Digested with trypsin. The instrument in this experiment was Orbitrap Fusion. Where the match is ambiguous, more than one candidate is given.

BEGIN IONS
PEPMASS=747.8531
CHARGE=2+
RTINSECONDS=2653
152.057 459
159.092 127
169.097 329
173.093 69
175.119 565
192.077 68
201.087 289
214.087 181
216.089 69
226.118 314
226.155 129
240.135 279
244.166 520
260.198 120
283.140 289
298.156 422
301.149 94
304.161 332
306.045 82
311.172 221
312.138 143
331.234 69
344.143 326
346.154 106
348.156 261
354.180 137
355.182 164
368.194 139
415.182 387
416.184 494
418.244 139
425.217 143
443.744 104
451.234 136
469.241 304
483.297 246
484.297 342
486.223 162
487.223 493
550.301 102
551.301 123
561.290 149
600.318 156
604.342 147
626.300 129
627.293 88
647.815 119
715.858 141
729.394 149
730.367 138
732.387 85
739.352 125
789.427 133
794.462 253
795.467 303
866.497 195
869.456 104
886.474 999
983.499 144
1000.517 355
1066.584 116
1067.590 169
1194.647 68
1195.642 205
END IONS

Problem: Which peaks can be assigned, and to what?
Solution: 175.119 y1 +R | 418.244 y3 +KD | 604.342 y5 +SV | 789.427 y7 +GQ | 886.474 y8 +P | 443.744 y8^2 | 1000.517 y9 +N | 647.815 y11^2 +FM[+15.9949] | 201.087 b2 +AE | 348.156 b3 +F | 869.456 y8-17 | 983.499 y9-17 | 173.093 a2 | 715.858 p-64^2 | 283.140 int PGQ | 469.241 int PGQSV

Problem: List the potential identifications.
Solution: AEFM[+15.9949]NPGQSVKDR [0.99]

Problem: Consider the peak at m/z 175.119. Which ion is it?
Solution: The peak at m/z 175.119 is assigned to y1, which represents the last residue (R), charge 1+.